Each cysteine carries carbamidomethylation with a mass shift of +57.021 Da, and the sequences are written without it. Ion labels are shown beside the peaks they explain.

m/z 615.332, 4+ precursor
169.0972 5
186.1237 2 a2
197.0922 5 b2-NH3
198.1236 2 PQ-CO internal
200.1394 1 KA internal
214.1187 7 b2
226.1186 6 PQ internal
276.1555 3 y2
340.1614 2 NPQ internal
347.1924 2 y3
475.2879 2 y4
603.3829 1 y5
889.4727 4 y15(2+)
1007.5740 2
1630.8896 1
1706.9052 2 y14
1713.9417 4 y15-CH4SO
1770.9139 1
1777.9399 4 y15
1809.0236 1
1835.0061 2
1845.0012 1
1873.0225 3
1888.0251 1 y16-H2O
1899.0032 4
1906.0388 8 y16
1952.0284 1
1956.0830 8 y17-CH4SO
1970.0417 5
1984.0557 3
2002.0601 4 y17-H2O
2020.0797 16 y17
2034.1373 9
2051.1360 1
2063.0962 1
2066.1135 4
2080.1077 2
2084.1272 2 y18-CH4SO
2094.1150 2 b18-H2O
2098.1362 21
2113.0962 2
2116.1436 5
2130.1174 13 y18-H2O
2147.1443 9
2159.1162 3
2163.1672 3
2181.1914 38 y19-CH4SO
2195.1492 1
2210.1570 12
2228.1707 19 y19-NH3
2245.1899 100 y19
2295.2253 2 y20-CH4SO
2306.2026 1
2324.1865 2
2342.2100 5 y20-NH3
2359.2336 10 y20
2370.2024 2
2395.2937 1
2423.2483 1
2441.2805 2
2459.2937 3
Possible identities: {"VNPQNKAARLQISM(ox)CQKKAKE": 0.99}
Mods: oxidation on M14
Molecular formula: C102H180N34O32S2
Backbone bonds with an ion: 10 of 20
Protein match: Peptidyl-prolyl cis-trans isomerase FKBP5 (FKBP5, Q13451)
Taxon: Homo sapiens

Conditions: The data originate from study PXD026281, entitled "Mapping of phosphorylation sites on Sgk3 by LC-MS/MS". Organism(s): Homo sapiens. Sample details: strain: HEK 293T cells (expression host); material: purified recombinant Sgk3 protein; extract: GluC digest. Cleavage enzyme: Glu-C. Spectrometer: Q Exactive. The software merged each recognised isotope cluster into one peak at charge 1.